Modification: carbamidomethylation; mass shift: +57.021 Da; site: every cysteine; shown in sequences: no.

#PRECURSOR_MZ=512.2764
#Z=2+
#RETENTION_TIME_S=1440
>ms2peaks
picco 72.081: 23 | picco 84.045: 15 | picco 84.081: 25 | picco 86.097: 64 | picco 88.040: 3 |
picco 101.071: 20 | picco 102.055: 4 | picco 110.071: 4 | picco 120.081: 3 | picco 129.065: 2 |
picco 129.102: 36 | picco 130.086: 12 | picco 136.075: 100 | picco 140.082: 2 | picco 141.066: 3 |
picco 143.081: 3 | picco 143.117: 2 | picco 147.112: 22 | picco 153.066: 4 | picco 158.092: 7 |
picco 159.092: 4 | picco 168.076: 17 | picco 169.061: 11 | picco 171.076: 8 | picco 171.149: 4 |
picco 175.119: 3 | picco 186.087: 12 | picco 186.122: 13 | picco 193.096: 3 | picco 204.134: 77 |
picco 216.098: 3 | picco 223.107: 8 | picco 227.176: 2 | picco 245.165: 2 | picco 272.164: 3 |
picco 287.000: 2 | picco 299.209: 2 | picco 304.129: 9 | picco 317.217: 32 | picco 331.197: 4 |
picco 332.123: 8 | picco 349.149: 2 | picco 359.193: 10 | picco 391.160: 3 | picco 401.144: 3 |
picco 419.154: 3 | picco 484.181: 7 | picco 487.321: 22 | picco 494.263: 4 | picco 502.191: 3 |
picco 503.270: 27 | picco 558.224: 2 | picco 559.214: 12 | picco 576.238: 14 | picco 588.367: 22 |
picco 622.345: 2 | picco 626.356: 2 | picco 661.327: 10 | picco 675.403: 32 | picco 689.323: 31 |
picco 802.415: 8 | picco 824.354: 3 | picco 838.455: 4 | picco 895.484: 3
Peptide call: QGYSTGLIGK (firm)
Mods: none
Matched intensity: 81%
Observed mass: 1022.538 Da
Order not shown by the fragments: G6-L7
Labelled peaks: y(1) (147.11), y(2) (204.13), y(3) (317.22), y(5) (487.32), y(6) (588.37), y(7) (675.40), y(8) (838.46), y(9) (895.48), b(2) (186.09), b(3) (349.15), y(1)-H2O (129.10), y(1)-NH3 (130.09), y(2)-H2O (186.12), y(3)-H2O (299.21), b(2)-H2O (168.08), b(2)-NH3 (169.06), b(3)-NH3 (332.12), b(4)-NH3 (419.15), b(6)-H2O (576.24), b(7)-H2O (689.32), b(8)-H2O (802.42), a(1) (101.07), a(2) (158.09), parent-H2O²⁺ (503.27), int. LI (227.18), int. STGL (359.19), imm. Q-NH3 (84.05), imm. K-NH3 (84.08), imm. L/I (86.10), imm. Y (136.08)

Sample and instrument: The material is from Homo sapiens. The sample: material: urine; method: MStern blot, Q Exactive, 75 min gradient, DDA. The protein sample was treated with trypsin for digestion. The fragments were produced by HCD.